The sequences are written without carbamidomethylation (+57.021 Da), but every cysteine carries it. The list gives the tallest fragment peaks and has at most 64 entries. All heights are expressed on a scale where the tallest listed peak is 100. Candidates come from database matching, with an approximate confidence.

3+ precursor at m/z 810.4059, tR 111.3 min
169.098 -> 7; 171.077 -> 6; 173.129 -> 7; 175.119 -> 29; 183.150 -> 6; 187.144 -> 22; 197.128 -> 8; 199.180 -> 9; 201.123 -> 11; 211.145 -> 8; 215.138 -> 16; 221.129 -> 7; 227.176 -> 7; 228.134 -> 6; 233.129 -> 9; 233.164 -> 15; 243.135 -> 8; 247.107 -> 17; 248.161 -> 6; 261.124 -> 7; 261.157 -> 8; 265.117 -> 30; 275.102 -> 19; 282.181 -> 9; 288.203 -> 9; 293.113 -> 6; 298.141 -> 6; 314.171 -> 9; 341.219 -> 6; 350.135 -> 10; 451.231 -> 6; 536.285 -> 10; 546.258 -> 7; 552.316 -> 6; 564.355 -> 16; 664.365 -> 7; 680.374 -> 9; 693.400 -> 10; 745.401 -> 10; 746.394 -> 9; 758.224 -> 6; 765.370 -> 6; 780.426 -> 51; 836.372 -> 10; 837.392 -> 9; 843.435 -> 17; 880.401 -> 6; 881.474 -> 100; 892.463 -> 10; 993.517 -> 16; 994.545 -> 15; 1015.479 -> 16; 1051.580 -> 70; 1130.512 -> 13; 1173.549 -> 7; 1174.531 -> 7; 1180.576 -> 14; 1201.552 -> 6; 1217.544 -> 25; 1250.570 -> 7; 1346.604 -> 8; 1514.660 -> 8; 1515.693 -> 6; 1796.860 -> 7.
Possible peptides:
- IFGSTKPLAPAESDGDYQLTYR, probability 0.90
Modified residues: none
Chemical formula: C109H165N27O36
Monoisotopic mass: 2428.1911 Da
Cleavages seen: 10 of 21
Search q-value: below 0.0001
Protein's organism: Schistosoma mansoni
Neutral mass: 2428.196 Da
Peak assignments: 175.12 (y1), 552.32 (y4), 680.37 (y5), 843.44 (y6), 1015.48 (y8), 1130.51 (y9), 1217.54 (y10), 1346.60 (y11), 1514.66 (y13), 261.16 (b2), 233.16 (a2)

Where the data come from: Source organism: Schistosoma mansoni. Sample details: material: male posterior third (back end); time: adult, 45 days after mouse infection; sex: male. Proteolytic enzyme: trypsin.